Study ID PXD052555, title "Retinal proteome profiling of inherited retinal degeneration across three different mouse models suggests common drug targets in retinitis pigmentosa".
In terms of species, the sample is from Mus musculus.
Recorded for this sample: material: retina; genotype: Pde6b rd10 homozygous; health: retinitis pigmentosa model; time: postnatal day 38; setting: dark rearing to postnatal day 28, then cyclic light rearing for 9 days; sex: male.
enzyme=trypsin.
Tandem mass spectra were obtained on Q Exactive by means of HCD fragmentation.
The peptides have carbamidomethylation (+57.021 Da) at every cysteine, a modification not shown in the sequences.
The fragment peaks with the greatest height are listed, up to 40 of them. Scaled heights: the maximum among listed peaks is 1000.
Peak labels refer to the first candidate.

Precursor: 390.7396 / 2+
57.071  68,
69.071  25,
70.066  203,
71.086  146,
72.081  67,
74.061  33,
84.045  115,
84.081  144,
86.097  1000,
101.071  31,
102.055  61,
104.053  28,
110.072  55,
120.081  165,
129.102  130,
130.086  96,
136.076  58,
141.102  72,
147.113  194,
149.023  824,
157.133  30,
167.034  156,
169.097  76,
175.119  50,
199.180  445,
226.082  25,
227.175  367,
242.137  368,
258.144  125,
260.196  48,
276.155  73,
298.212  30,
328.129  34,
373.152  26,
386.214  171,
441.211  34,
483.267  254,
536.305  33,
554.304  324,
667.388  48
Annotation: 175.119 [y1 +R] | 386.214 [y4 +PGG] | 483.267 [y5 +P] | 242.137 [y5 2+] | 554.304 [y6 +A] | 667.388 [y7 +L] | 227.175 [b2 +IL] | 298.212 [b3 +A] | 199.180 [a2] | 141.102 [internal AP-CO] | 169.097 [internal AP] | 70.066 [immonium P] | 86.097 [immonium L/I]
Leading candidate: ILAPPGGR
Assignment confidence: near certain, 99%
Mods: none
Precursor mass error: -0.9 ppm
Share of listed intensity explained: 55%
Cleavages seen: 5 of 7
From protein: Dihydropyrimidinase-related protein 5 (Dpysl5, Q9EQF6)
Protein positions: 552-559
Taxon: Mus musculus
Observed mass: 779.465 Da
Order not shown by the fragments: P5-G7